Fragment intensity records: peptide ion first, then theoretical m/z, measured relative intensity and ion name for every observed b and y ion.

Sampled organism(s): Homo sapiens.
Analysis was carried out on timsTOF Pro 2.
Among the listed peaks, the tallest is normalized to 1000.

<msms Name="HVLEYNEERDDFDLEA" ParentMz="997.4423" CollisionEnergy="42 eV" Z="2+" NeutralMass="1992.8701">
<masses>237.135 447.209 479.261 594.277 642.325 709.304 824.331 885.410 1109.475</masses>
<heights>879 788 470 1000 788 470 485 182 212</heights>
<ann>"b(2)" "y(4)" "b(4)" "y(5)" "b(5)" "y(6)" "y(7)" "b(7)" "y(9)"</ann>
</msms>

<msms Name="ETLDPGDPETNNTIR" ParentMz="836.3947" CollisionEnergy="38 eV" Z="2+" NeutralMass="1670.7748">
<masses>231.098 344.182 389.251 459.209 503.294 617.337 718.384 728.310 847.427 944.480 1059.506 1116.528 1213.581 1328.608</masses>
<heights>600 440 560 1000 230 220 540 720 210 400 100 200 110 330</heights>
<ann>"b(2)" "b(3)" "y(3)" "b(4)" "y(4)" "y(5)" "y(6)" "b(7)" "y(7)" "y(8)" "y(9)" "y(10)" "y(11)" "y(12)"</ann>
</msms>

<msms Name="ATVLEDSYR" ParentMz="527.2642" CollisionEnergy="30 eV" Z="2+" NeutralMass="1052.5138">
<masses>272.160 338.182 425.214 540.241 669.284 782.368 881.436</masses>
<heights>325 288 275 656 562 1000 394</heights>
<ann>"b(3)" "y(2)" "y(3)" "y(4)" "y(5)" "y(6)" "y(7)"</ann>
</msms>